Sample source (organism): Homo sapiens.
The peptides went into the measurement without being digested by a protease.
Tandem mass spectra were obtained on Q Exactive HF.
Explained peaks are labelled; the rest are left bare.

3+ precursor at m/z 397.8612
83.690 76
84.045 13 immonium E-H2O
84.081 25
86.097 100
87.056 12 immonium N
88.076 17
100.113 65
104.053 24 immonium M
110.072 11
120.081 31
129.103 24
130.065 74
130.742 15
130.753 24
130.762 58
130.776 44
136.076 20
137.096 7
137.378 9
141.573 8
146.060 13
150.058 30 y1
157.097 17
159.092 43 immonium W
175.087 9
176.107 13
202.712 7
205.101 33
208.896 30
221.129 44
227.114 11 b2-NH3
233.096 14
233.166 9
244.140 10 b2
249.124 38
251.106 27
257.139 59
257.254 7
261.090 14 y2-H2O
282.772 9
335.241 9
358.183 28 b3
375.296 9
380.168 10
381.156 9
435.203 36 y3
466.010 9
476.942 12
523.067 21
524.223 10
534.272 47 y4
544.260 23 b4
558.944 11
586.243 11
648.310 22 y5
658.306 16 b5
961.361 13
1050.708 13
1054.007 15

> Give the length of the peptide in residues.
Number of residues: 9.

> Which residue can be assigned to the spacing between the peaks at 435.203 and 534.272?
The spacing comes out at 99.069. That corresponds to valine (V), residue mass 99.068.

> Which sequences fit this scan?
SRNWNVREM (confidence 99%)

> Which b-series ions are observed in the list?
b2, b3, b4 and b5.

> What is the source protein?
Mitogen-activated protein kinase kinase kinase 1 (MAP3K1, Q13233), residues 574 to 582.